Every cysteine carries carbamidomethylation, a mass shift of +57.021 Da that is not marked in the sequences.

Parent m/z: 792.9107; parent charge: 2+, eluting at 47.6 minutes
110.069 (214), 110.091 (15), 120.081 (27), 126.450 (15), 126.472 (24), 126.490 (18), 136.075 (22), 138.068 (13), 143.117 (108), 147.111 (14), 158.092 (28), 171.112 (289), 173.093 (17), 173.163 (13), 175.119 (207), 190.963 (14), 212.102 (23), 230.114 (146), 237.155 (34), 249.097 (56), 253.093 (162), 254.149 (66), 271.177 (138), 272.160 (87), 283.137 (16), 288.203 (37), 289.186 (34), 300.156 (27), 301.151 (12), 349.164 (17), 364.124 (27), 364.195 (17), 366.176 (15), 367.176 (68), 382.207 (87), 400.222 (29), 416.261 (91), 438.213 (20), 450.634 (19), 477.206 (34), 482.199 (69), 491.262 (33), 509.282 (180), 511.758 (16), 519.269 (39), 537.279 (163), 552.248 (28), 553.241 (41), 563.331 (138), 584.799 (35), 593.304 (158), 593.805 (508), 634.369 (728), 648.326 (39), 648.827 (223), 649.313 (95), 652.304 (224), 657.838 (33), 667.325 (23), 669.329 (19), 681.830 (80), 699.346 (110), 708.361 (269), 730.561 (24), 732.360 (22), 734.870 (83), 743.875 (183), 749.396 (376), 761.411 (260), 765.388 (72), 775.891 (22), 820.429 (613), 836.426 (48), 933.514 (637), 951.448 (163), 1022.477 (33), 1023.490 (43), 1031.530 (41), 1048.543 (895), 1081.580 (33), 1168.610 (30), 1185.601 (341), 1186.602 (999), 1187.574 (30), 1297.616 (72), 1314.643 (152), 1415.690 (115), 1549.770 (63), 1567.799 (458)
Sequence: VATQHDLADAFQLR (99%)
Calculated mass: 1583.8056 Da
Precursor mass error: +0.8 ppm
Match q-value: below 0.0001
From protein: Nuclear protein localization protein 4 (SMACR_04337, A0A8S9A514)
Taxon: Sordaria macrospora
Observed mass: 1583.807 Da
Order not shown by the fragments: V1-A2
Annotation: 110.07: imm. H, 120.08: imm. F, 143.12: a2, 158.09: y1-NH3, 171.11: b2, 173.09: internal AT, 175.12: y1, 212.10: internal TQ-H2O, 230.11: internal TQ, 253.09: internal HD, 254.15: b3-H2O, 271.18: y2-NH3, 272.16: b3, 288.20: y2, 300.16: internal DLA, 301.15: internal ATQ, 366.18: internal HDL, 382.21: b4-H2O, 400.22: b4, 416.26: y3, 438.21: internal ATQH, 482.20: internal TQHD, 509.28: a5, 519.27: b5-H2O, 537.28: b5, 563.33: y4, 593.30: y10++, 634.37: y5, 648.33: y11-H2O++, 648.83: y11-NH3++, 649.31: b12++, 652.30: b6, 699.35: y12-NH3++, 732.36: y6-NH3, 734.87: y13-NH3++, 749.40: y6, 765.39: b7, 820.43: y7, 836.43: b8, 933.51: y8, 951.45: b9, 1048.54: y9, 1185.60: y10, 1297.62: b12

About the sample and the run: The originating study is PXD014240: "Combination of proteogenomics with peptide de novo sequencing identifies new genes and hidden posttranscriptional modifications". Origin (species): Sordaria macrospora. Experimental condition: strain: R19027 (wild type); genotype: wild type; genome: PRJNA391581; material: mycelium; time: 7 days; medium: BMM liquid medium; method: trypsin digestion, pH 8. Proteins were subjected to digestion with trypsin.